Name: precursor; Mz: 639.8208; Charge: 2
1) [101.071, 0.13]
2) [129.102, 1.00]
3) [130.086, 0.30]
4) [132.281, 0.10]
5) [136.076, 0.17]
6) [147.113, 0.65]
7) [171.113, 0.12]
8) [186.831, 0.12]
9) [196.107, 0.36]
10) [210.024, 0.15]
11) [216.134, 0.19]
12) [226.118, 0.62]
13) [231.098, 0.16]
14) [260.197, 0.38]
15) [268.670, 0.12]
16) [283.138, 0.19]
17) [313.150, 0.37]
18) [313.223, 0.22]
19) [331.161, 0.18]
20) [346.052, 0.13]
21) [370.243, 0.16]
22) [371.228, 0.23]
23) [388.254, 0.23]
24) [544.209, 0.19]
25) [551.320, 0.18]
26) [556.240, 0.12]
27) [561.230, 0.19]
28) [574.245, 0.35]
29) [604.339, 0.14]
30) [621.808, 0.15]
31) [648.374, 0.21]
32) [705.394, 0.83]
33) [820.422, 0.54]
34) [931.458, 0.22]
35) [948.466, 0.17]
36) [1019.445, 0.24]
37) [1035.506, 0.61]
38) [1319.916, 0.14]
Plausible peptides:
  (fo)-SKSQDGPYQIK: 90%
PTMs: formylation on the N-terminus; Monoisotopic mass: 1277.6252 Da; Precursor mass error: +1.5 ppm; Matched intensity: 77%; Backbone bonds with an ion: 9 of 10; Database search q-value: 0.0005; Measured neutral mass: 1277.627 Da; Stretches of unproven order: S1-K2
Labelled peaks:
1) [101.071, 0.13] <imm(Q)>
2) [129.102, 1.00] <y(1)-H2O>
3) [130.086, 0.30] <y(1)-NH3>
4) [132.281, 0.10] <n/a>
5) [136.076, 0.17] <imm(Y)>
6) [147.113, 0.65] <y(1)>
7) [171.113, 0.12] <n/a>
8) [186.831, 0.12] <n/a>
9) [196.107, 0.36] <n/a>
10) [210.024, 0.15] <n/a>
11) [216.134, 0.19] <a(2)>
12) [226.118, 0.62] <b(2)-H2O>
13) [231.098, 0.16] <n/a>
14) [260.197, 0.38] <y(2)>
15) [268.670, 0.12] <n/a>
16) [283.138, 0.19] <n/a>
17) [313.150, 0.37] <b(3)-H2O>
18) [313.223, 0.22] <n/a>
19) [331.161, 0.18] <b(3)>
20) [346.052, 0.13] <n/a>
21) [370.243, 0.16] <y(3)-H2O>
22) [371.228, 0.23] <y(3)-NH3>
23) [388.254, 0.23] <y(3)>
24) [544.209, 0.19] <n/a>
25) [551.320, 0.18] <y(4)>
26) [556.240, 0.12] <b(5)-H2O>
27) [561.230, 0.19] <n/a>
28) [574.245, 0.35] <b(5)>
29) [604.339, 0.14] <n/a>
30) [621.808, 0.15] <n/a>
31) [648.374, 0.21] <y(5)>
32) [705.394, 0.83] <y(6)>
33) [820.422, 0.54] <y(7)>
34) [931.458, 0.22] <y(8)-NH3>
35) [948.466, 0.17] <y(8)>
36) [1019.445, 0.24] <b(9)>
37) [1035.506, 0.61] <y(9)>
38) [1319.916, 0.14] <n/a>

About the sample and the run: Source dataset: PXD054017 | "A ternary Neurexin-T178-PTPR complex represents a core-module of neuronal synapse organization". Species listed for the study: Mus musculus and Rattus norvegicus. Conditions of this sample: genotype: T178B knockdown (shRNA); treatment: affinity purification with anti-PTPRS; method: Q Exactive HF-X, HCD top25. The protease used was trypsin.